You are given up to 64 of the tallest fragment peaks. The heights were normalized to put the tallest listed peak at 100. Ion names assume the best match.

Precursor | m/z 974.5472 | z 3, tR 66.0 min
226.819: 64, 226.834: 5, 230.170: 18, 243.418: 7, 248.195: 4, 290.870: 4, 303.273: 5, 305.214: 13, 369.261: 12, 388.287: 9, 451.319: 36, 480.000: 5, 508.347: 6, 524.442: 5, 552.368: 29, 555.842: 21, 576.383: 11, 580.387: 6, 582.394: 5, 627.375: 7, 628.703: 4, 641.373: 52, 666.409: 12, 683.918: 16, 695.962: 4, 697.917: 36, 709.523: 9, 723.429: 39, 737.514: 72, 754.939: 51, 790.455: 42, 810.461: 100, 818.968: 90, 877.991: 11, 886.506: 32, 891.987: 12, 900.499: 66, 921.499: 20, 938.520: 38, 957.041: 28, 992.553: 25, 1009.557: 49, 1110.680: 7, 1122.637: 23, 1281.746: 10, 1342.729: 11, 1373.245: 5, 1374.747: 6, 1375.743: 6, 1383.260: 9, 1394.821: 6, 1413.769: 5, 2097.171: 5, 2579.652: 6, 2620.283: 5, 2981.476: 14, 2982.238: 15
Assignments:
y1 +K[+304.2071] 451.319
y2 +T 552.368
y3 +N 666.409
y4 +G 723.429
y5 +S 810.461
y6 +Q 938.520
y7 +A 1009.557
y8 +L 1122.637
y10 +GY 1342.729
y11 +A 1413.769
b1 +[+304.2071]-K[+304.2071] 737.514
b1(2+) 369.261
b4 +PFE 1110.680
b4(2+) 555.842
b6 +GN 1281.746
b6(2+) 641.373
b7 +L 1394.821
b7(2+) 697.917
b8(2+) +N 754.939
b9(2+) +A 790.455
b10(2+) +G 818.968
b11(2+) +Y 900.499
b12(2+) +L 957.041
b13(2+) +A 992.553
y6-NH3 921.499
b11-NH3(2+) 891.987
a1 709.523
cleaved tag 305.214
Candidates:
#1 [+304.2071]-K[+304.2071]PFEGNLNAGYLAQSGNTK[+304.2071] (0.99)
Matched intensity: 75%
Cleavages seen: 15 of 18

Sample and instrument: The digestion used trypsin. Instrument for these spectra: Orbitrap Fusion Lumos.